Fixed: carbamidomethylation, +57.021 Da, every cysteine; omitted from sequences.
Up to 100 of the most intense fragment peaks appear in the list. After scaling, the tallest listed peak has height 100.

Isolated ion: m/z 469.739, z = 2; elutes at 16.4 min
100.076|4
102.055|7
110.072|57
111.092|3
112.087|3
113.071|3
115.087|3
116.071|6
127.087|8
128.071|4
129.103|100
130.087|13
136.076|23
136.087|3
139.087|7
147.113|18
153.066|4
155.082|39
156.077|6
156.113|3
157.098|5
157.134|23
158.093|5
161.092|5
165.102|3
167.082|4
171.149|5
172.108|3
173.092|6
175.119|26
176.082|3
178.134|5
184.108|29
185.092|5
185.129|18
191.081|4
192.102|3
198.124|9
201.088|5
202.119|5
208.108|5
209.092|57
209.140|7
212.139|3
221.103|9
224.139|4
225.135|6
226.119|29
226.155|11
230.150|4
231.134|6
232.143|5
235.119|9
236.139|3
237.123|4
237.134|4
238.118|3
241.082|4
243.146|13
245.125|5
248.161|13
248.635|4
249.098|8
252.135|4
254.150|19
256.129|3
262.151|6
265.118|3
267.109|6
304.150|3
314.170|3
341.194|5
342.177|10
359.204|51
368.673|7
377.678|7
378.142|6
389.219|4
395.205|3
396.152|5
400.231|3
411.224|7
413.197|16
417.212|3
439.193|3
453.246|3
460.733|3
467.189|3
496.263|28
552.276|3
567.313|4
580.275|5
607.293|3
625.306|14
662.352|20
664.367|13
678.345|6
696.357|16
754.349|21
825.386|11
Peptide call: LAEEHPSR 99%
Formula: C39H63N13O14; Theoretical neutral mass: 937.4617 Da; Matched intensity: 35%; Bond coverage: 7 of 7; Taxon: Brugia malayi; Precursor neutral mass: 937.463 Da; Order taken from the database: none
Annotation:
mz,ion
175.119,y1 +R
262.151,y2 +S
359.204,y3 +P
496.263,y4 +H
248.635,y4 2+
625.306,y5 +E
754.349,y6 +E
377.678,y6 2+
825.386,y7 +A
413.197,y7 2+
185.129,b2 +LA
314.170,b3 +E
580.275,b5 +EH
158.093,y1-NH3
245.125,y2-NH3
341.194,y3-H2O
342.177,y3-NH3
607.293,y5-H2O
304.150,y5-H2O 2+
368.673,y6-H2O 2+
157.134,a2
552.276,a5
460.733,precursor-H2O 2+
378.142,EEH-H2O internal
396.152,EEH internal
467.189,AEEH internal
102.055,imm. E
110.072,imm. H
112.087,imm. R-NH3

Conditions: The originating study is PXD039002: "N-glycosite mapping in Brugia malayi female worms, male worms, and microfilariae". The analysed material came from Brugia malayi. Protein cleavage by trypsin. Peptides were fragmented with HCD and the spectra were recorded on Q Exactive.